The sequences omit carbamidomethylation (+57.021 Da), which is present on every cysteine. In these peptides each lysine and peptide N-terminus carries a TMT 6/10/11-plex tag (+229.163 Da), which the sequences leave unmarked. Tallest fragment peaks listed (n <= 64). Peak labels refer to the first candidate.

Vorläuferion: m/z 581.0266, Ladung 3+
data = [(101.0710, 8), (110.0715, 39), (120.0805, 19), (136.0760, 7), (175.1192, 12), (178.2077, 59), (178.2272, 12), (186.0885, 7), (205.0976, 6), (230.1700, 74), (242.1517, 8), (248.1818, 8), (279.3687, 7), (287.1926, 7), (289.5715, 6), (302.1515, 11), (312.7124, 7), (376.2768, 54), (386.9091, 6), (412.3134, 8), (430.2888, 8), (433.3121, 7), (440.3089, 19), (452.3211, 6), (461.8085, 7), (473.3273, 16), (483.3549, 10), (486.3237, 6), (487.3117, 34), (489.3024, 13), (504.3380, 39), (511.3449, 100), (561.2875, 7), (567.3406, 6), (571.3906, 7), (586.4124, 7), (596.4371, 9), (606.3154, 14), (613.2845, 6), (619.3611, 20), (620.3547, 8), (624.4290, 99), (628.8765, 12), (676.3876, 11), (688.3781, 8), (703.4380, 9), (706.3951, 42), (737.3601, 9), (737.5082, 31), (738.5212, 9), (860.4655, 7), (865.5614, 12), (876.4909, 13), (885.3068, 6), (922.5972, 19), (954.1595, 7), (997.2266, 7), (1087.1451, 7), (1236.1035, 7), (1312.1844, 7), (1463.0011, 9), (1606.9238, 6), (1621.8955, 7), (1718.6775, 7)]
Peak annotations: 376.2768 [y1 +K], 504.3380 [y2 +Q], 619.3611 [y3 +D], 706.3951 [y4 +S], 876.4909 [y6 +GL], 440.3089 [b2 +PI], 511.3449 [b3 +A], 624.4290 [b4 +I], 737.5082 [b5 +L], 865.5614 [b6 +Q], 922.5972 [b7 +G], 486.3237 [y2-H2O], 487.3117 [y2-NH3], 688.3781 [y4-H2O], 412.3134 [a2], 483.3549 [a3], 596.4371 [a4], 186.0885 [internal QG], 242.1517 [internal LQ], 101.0710 [Q immonium], 230.1700 [cleaved tag]
ID: PIAILQGLSDQK, 99%
Modifications: only the fixed ones
Error: +1.6 ppm
Share of listed intensity explained: 58%
Bonds covered: 10 of 11
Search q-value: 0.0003
From protein: Titin (Ttn, A2ASS6)
Residues: 2361-2372

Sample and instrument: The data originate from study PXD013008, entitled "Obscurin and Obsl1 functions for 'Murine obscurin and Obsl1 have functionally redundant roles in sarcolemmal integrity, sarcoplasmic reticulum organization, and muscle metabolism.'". The biological material was derived from Mus musculus. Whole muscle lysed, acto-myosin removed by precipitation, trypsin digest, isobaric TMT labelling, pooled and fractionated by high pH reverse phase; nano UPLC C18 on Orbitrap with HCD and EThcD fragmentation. Sample conditions: run type: fraction series; material: soleus muscle. Proteolysis was carried out with trypsin. How were the spectra acquired? On LTQ Orbitrap Elite, using HCD.